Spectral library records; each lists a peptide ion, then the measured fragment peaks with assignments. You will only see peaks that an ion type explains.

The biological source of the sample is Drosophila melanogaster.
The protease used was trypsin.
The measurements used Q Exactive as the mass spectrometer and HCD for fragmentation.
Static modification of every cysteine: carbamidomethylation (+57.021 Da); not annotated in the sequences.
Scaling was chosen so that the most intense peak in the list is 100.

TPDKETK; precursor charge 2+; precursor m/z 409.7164
101.11, 4 = imm. K | 102.06, 8 = imm. E | 129.10, 100 = y1-H2O | 130.09, 36 = y1-NH3 | 147.11, 40 = y1 |
171.11, 13 = a2 | 199.11, 5 = b2 | 230.15, 9 = y2-H2O | 248.16, 24 = y2 | 341.18, 14 = int. PDK |
350.19, 5 = y6-H2O 2+ | 355.16, 4 = int. DKE-H2O | 359.19, 24 = y6 2+ | 373.17, 9 = int. DKE | 377.20, 8 = y3 |
442.23, 3 = b4 | 470.22, 13 = int. PDKE | 474.22, 5 = int. DKET | 487.29, 4 = y4-H2O | 505.30, 13 = y4 |
553.26, 4 = b5-H2O | 571.28, 5 = b5 | 602.31, 3 = y5-H2O | 620.32, 26 = y5 | 717.38, 8 = y6
Confidence in the match: almost certain, 99%

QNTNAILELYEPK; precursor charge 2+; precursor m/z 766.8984
101.07, 14 = a1 | 102.06, 6 = imm. E | 129.10, 39 = y1-H2O | 130.09, 11 = y1-NH3 | 136.08, 26 = imm. Y |
147.11, 30 = y1 | 186.09, 9 = int. NA | 198.09, 22 = int. NT-H2O | 215.14, 10 = int. LE-CO | 216.10, 17 = int. NT |
225.10, 14 = b2-H2O | 226.08, 21 = b2-NH3 | 226.15, 18 = y2-H2O | 227.18, 7 = int. IL | 243.11, 11 = b2 |
243.13, 22 = int. LE | 244.17, 100 = y2 | 249.16, 6 = int. LY-CO | 277.15, 5 = int. LY | 287.14, 14 = int. TNA |
293.11, 10 = int. YE | 299.17, 7 = int. NAI | 327.13, 7 = b3-NH3 | 355.20, 43 = y3-H2O | 356.22, 17 = int. ILE |
373.21, 7 = y3 | 406.20, 8 = int. ELY | 427.25, 6 = int. AILE | 441.17, 15 = b4-NH3 | 511.23, 13 = b5-H2O |
512.21, 31 = b5-NH3 | 535.24, 8 = int. ELYE | 536.27, 9 = y4 | 624.31, 7 = b6-H2O | 649.35, 7 = y5 |
760.38, 6 = y6-H2O | 778.39, 8 = y6 | 866.43, 10 = b8-H2O | 891.48, 11 = y7
Confidence in the match: almost certain, 99%